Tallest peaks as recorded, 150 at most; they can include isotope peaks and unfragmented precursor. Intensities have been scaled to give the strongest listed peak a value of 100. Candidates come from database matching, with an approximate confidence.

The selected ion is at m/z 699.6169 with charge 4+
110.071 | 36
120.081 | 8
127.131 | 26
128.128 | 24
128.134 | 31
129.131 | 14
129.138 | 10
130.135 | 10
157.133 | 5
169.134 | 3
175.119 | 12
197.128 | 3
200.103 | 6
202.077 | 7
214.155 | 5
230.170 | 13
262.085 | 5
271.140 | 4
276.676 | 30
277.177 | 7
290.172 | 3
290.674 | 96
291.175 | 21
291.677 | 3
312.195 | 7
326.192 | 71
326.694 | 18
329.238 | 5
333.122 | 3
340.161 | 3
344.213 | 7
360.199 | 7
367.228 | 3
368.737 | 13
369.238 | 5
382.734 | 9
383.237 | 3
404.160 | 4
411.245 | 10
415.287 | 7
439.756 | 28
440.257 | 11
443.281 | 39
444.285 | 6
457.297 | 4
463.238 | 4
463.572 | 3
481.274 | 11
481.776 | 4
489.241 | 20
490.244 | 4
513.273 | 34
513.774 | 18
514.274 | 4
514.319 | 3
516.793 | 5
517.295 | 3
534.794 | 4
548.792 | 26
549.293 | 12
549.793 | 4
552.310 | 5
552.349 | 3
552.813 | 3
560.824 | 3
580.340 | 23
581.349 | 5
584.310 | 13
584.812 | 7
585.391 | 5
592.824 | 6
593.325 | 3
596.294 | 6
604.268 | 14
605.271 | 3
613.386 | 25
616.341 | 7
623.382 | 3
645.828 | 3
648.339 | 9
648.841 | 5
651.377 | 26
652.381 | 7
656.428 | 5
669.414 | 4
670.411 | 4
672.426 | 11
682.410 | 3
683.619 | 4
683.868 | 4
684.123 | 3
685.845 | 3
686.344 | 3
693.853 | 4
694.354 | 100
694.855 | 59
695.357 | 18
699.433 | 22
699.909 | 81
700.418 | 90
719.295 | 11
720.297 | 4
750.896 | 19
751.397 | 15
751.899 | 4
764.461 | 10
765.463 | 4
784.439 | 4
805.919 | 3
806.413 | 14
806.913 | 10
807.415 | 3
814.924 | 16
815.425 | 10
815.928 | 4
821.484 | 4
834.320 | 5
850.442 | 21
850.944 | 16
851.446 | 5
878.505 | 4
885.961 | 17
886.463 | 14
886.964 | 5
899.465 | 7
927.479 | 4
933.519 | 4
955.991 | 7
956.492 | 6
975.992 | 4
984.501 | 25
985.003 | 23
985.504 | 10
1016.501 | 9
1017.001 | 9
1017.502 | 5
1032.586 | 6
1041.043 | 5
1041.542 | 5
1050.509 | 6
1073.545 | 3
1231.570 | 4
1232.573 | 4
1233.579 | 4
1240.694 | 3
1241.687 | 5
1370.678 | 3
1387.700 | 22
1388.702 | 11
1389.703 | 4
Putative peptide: [+229.1629]-NVHAIGGM[+15.9949]AAQIPVK[+229.1629]DDDEANR
ID confidence: 99%
Alternative assignments: none in contention
Mods: a TMT 6/10/11-plex tag on the N-terminus, oxidation on M8 and a TMT 6/10/11-plex tag on K15; Calculated mass: 2794.4438 Da; Precursor error: -1.9 ppm; Cleavages seen: 20 of 21; Source protein: Malate synthase (aceB, A0AAD0YVL5); Residues: 317-338; Measured neutral mass: 2794.438 Da; Residues the ladder does not order: A20-N21
Assigned peaks:
| m/z | ion |
|---|---|
| 175.12 | y1 |
| 360.20 | y3 |
| 489.24 | y4 |
| 604.27 | y5 |
| 719.30 | y6 |
| 834.32 | y7 |
| 596.29 | y8^2 |
| 645.83 | y9^2 |
| 1387.70 | y10 |
| 694.35 | y10^2 |
| 463.24 | y10^3 |
| 750.90 | y11^2 |
| 814.92 | y12^2 |
| 850.44 | y13^2 |
| 885.96 | y14^2 |
| 1016.50 | y17^2 |
| 344.21 | b1 |
| 443.28 | b2 |
| 580.34 | b3 |
| 290.67 | b3^2 |
| 651.38 | b4 |
| 326.19 | b4^2 |
| 764.46 | b5 |
| 382.73 | b5^2 |
| 821.48 | b6 |
| 411.25 | b6^2 |
| 878.51 | b7 |
| 439.76 | b7^2 |
| 513.27 | b8^2 |
| 548.79 | b9^2 |
| 584.31 | b10^2 |
| 648.34 | b11^2 |
| 1370.68 | y10-NH3 |
| 685.85 | y10-NH3^2 |
| 805.92 | y12-H2O^2 |
| 806.41 | y12-NH3^2 |
| 984.50 | y17-CH4SO^2 |
| 415.29 | a2 |
| 552.35 | a3 |
| 623.38 | a4 |
| 683.62 | precursor-CH4SO^4 |
| 169.13 | int(PV-CO) |
| 197.13 | int(PV) |
| 200.10 | int(AQ) |
| 262.09 | int(GGM[+15.9949]) |
| 271.14 | int(AAQ) |
| 333.12 | int(GGM[+15.9949]A) |
| 669.41 | int(PVK[+229.1629]D) |
| 784.44 | int(PVK[+229.1629]DD) |
| 899.47 | int(PVK[+229.1629]DDD) |
| 110.07 | imm(H) |
| 230.17 | tag ion |
| 127.13 | reporter |
| 128.13 | reporter |
| 128.13 | reporter |
| 129.13 | reporter |
| 129.14 | reporter |
| 130.14 | reporter |
| 291.18 | b3^2+i |
| 291.68 | b3^2+2i |
| 326.69 | b4^2+i |
| 383.24 | b5^2+i |
| 440.26 | b7^2+i |
| 444.29 | b2+i |
| 463.57 | y10^3+i |
| 490.24 | y4+i |
| 513.77 | b8^2+i |
| 514.27 | b8^2+2i |
| 549.29 | b9^2+i |
| 549.79 | b9^2+2i |
| 581.35 | b3+i |
| 584.81 | b10^2+i |
| 605.27 | y5+i |
| 648.84 | b11^2+i |
| 652.38 | b4+i |
| 683.87 | precursor-CH4SO^4+i |
| 684.12 | precursor-CH4SO^4+2i |
| 686.34 | y10-NH3^2+i |
| 694.86 | y10^2+i |
| 695.36 | y10^2+2i |
| 720.30 | y6+i |
| 751.40 | y11^2+i |
| 751.90 | y11^2+2i |
| 765.46 | b5+i |
| 806.91 | y12-NH3^2+i |
| 807.42 | y12-NH3^2+2i |
| 815.43 | y12^2+i |
| 815.93 | y12^2+2i |
| 850.94 | y13^2+i |
| 851.45 | y13^2+2i |
| 886.46 | y14^2+i |
| 886.96 | y14^2+2i |
| 985.00 | y17-CH4SO^2+i |
| 985.50 | y17-CH4SO^2+2i |
| 1017.00 | y17^2+i |
| 1017.50 | y17^2+2i |
| 1388.70 | y10+i |
| 1389.70 | y10+2i |

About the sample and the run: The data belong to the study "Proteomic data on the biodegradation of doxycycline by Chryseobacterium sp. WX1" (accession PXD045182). The biological material was derived from Chryseobacterium sp. P567. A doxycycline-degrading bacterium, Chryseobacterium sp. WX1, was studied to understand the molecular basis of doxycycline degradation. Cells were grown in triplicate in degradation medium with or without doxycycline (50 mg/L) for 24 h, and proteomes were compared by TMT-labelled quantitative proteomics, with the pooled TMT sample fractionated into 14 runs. Sample details: strain: WX1; material: cells; time: 24 h; medium: doxycycline degradation medium. The proteins had been digested by trypsin. Tandem mass spectra were obtained on Orbitrap Exploris 480 by means of HCD fragmentation.